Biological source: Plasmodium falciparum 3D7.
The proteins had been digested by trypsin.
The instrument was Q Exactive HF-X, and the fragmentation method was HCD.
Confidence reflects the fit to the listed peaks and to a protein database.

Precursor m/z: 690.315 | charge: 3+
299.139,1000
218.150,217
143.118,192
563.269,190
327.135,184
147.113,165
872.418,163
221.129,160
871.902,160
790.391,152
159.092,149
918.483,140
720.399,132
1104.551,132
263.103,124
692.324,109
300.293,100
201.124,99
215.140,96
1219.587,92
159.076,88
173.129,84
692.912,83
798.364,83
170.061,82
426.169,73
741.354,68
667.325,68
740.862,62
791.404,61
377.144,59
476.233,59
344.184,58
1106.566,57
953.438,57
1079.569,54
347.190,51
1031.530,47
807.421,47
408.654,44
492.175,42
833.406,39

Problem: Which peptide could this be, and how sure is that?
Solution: YYFDFNDWKNISEEAK (very high, 99%)

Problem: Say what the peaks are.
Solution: 147.113 (y1), 159.092 (W immonium), 201.124 (y2-NH3), 218.150 (y2), 263.103 (int(FD)), 299.139 (a2), 327.135 (b2), 347.190 (y3), 377.144 (int(DFN)), 476.233 (y4), 563.269 (y5), 667.325 (y11²⁺), 740.862 (y12²⁺), 790.391 (y7), 798.364 (y13²⁺), 871.902 (y14²⁺), 918.483 (y8), 953.438 (y15²⁺), 1104.551 (y9), 1219.587 (y10)

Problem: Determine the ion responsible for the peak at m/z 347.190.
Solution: The m/z 347.190 peak is y3, meaning the last 3 residues (EAK), charge 1+.

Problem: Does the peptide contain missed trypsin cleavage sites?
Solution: 1 skipped, after K9.